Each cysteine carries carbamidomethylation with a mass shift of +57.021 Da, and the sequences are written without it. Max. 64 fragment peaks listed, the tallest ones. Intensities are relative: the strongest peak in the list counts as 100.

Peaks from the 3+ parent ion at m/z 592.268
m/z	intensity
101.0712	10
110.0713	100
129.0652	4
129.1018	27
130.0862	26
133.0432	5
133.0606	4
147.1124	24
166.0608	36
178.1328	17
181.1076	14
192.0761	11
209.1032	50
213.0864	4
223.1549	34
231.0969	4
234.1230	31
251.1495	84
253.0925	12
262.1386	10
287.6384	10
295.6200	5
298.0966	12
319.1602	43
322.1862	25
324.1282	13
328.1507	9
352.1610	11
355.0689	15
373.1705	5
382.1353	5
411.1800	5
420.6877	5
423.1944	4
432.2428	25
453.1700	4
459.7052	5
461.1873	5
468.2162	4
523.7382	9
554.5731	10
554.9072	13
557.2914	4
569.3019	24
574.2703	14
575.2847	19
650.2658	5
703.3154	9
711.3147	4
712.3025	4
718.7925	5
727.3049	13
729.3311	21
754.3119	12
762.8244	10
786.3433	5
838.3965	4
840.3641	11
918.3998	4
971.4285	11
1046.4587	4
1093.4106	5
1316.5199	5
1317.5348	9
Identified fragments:
- 101.0712: immonium Q
- 110.0713: immonium H
- 129.1018: y1-H2O
- 130.0862: y1-NH3
- 133.0432: immonium C(cam)
- 147.1124: y1
- 181.1076: internal-HA-CO
- 209.1032: internal-HA
- 213.0864: internal-ET-H2O
- 223.1549: a2
- 231.0969: internal-ET
- 251.1495: b2
- 253.0925: internal-HD
- 262.1386: y2
- 287.6384: b5^2
- 298.0966: internal-CH
- 319.1602: y3
- 322.1862: b3
- 324.1282: internal-AHD
- 352.1610: b6^2
- 382.1353: internal-HDE
- 411.1800: internal-CHI
- 420.6877: y7-NH3^2
- 423.1944: internal-HIGD
- 432.2428: y4
- 453.1700: internal-AHDE
- 459.7052: b8^2
- 461.1873: internal-HAHD
- 523.7382: b9^2
- 554.5731: y14^3
- 554.9072: y14^3 13C
- 569.3019: y5
- 574.2703: b5
- 650.2658: y11-NH3^2
- 703.3154: b6
- 711.3147: y6-H2O
- 712.3025: y6-NH3
- 718.7925: y12-NH3^2
- 727.3049: y12^2
- 729.3311: y6
- 754.3119: y13-NH3^2
- 762.8244: y13^2
- 786.3433: b7-H2O
- 840.3641: y7-NH3
- 918.3998: b8
- 971.4285: y8
- 1046.4587: b9
Suggested sequence: LHAHDETNQCHIGDK (prob. 0.99)
Molecular formula: C72H111N25O26S; Calculated monoisotopic mass: 1773.7853 Da; Matched intensity: 80%; Bond coverage: 13 of 14; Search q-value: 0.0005; Observed mass: 1773.782 Da

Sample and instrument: Digestion: trypsin. Instrument = Q Exactive.